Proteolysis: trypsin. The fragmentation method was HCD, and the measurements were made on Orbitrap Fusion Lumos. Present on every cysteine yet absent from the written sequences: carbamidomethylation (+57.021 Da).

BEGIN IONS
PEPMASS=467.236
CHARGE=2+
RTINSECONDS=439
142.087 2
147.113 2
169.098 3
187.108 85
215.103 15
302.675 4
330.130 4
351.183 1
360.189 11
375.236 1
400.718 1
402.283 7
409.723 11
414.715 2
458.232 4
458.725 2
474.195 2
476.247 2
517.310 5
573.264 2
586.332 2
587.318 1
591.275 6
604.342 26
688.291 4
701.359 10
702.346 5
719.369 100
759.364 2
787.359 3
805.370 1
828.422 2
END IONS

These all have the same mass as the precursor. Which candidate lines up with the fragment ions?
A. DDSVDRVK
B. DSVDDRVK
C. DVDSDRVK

Option C.

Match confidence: 99%
Ions assigned:
147.113: y1
187.108: a2
215.103: b2
302.675: y5^2+
330.130: b3
351.183: y6-18^2+
360.189: y6^2+
400.718: y7-18^2+
402.283: y3
409.723: y7^2+
458.232: parent-18^2+
458.725: parent-17^2+
474.195: internal DSDR
517.310: y4
586.332: y5-18
587.318: y5-17
604.342: y5
688.291: b6
701.359: y6-18
702.346: y6-17
719.369: y6
759.364: a7
787.359: b7